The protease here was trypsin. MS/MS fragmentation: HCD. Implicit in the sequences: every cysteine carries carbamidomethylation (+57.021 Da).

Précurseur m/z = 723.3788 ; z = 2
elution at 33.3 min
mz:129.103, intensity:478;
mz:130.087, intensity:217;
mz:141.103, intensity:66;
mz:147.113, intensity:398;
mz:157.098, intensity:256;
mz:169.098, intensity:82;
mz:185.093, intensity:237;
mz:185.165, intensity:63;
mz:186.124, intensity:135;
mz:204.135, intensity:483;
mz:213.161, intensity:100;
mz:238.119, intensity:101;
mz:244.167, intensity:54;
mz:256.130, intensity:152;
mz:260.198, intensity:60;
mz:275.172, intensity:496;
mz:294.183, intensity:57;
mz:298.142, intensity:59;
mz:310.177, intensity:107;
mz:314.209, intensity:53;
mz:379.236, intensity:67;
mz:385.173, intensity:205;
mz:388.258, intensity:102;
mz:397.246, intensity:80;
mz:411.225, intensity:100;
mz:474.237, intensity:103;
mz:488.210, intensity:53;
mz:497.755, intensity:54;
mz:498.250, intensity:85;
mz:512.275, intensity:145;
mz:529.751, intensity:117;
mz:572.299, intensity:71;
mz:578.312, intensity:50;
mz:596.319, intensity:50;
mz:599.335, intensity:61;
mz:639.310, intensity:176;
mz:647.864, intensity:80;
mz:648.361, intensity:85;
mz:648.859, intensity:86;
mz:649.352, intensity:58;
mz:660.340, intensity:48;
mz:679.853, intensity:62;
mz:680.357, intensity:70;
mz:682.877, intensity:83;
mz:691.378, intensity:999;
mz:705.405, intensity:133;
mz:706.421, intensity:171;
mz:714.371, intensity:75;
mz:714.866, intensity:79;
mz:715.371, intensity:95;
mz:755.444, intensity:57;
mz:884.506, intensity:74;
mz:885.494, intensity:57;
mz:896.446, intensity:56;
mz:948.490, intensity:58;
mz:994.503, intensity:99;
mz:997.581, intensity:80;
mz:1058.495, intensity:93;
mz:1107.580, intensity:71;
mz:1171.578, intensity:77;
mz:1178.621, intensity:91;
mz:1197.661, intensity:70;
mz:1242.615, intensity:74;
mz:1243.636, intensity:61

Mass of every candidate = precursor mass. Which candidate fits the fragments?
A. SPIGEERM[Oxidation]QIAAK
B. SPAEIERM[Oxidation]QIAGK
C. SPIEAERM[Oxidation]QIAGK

Best fit: B

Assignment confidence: high
Peak assignments:
- p-CH4SO^2, 691.38
- y3, 275.17
- y2, 204.14
- y1-H2O, 129.10
- y1, 147.11
- a2, 157.10
- b2, 185.09
- y1-NH3, 130.09
- b4, 385.17
- b3, 256.13
- y2-H2O, 186.12
- b9^2, 529.75
- y4, 388.26
- b3-H2O, 238.12
- int PAEI, 411.23
- b9-CH4SO, 994.50
- p-NH3^2 iso1, 715.37
- b9, 1058.50
- b11-CH4SO, 1178.62
- y12-CH4SO^2 iso2, 648.86
- b5, 498.25
- y12-CH4SO^2 iso1, 648.36
- int PA, 169.10
- y9-CH4SO, 997.58
- y12-CH4SO^2, 647.86
- p-NH3^2, 714.87
- b10, 1171.58
- p-H2O^2, 714.37
- b11, 1242.62
- b10-CH4SO, 1107.58
- y11-CH4SO, 1197.66
- y12^2 iso1, 680.36
- int PA-CO, 141.10
- y12^2, 679.85
- y11-H2O, 1243.64
- int PAE, 298.14
- y8, 948.49